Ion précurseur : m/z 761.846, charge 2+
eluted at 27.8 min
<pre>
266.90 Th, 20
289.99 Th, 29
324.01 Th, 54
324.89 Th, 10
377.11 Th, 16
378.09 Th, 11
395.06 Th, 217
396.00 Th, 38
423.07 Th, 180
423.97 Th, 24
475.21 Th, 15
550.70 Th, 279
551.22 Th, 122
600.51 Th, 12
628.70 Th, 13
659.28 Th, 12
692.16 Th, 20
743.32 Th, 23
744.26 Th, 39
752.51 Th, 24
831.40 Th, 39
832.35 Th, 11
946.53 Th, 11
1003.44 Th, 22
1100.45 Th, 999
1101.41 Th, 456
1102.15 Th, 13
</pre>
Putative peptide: YCGVPGDGDEELLR (99%)
Modified residues: none | Theoretical neutral mass: 1521.6770 Da | Explained intensity: 86% | Bond coverage: 6 of 13 | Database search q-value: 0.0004 | Protein match: Protein AMBP (AMBP, P02760) | Position in protein: 336-349 | Neutral mass: 1521.677 Da | Order taken from the database: Y1-C2, G6-D7, G8-D9, E10-R14
Fragment matches: 266.90 -> b2+, 324.01 -> b3+, 395.06 -> a4+, 423.07 -> b4+, 423.97 -> b4+ isotope, 550.70 -> y10++, 659.28 -> y5+, 692.16 -> b7+, 831.40 -> y7+, 832.35 -> y7+ isotope, 1003.44 -> y9+, 1100.45 -> y10+, 1101.41 -> y10+ isotope

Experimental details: The specimen is from Homo sapiens. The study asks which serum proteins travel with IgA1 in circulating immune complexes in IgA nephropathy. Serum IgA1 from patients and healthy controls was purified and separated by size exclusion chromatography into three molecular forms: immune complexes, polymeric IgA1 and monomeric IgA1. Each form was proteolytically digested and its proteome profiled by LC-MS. The sample: material: blood serum; extract: monomeric IgA1 fraction. The proteins underwent trypsin digestion. Instrument = LTQ Orbitrap Velos. Low-resolution MS/MS; allow 0.5 m/z on fragment masses.